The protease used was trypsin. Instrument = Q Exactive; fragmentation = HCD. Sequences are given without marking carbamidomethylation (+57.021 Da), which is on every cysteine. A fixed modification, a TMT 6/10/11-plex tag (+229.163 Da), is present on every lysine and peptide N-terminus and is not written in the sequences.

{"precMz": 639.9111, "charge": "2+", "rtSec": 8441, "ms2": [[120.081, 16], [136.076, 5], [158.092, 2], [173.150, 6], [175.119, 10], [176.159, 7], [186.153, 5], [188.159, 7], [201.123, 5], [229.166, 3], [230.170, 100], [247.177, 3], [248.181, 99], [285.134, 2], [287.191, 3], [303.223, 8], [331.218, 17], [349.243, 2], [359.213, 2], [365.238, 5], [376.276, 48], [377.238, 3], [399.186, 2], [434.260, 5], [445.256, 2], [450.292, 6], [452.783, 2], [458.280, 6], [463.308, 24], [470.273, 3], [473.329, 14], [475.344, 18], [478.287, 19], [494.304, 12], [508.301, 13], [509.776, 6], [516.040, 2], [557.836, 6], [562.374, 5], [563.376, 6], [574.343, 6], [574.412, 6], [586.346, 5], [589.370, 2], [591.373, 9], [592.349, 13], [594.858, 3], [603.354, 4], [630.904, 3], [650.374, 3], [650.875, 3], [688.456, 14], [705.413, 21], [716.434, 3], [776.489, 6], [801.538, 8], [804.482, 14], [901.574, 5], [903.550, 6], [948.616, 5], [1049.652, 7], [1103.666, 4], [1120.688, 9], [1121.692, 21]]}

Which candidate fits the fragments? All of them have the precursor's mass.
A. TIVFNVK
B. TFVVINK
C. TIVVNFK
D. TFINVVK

Choice D (TFINVVK).

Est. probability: 0.99
Annotation:
- 120.081: Imm-F
- 230.170: intact tag
- 303.223: a_1
- 331.218: b_1
- 376.276: y_1
- 450.292: a_2
- 475.344: y_2
- 478.287: b_2
- 563.376: a_3
- 574.412: y_3
- 591.373: b_3
- 630.904: parent-H2O(2+)
- 688.456: y_4
- 705.413: b_4
- 776.489: a_5
- 801.538: y_5
- 804.482: b_5
- 903.550: b_6
- 948.616: y_6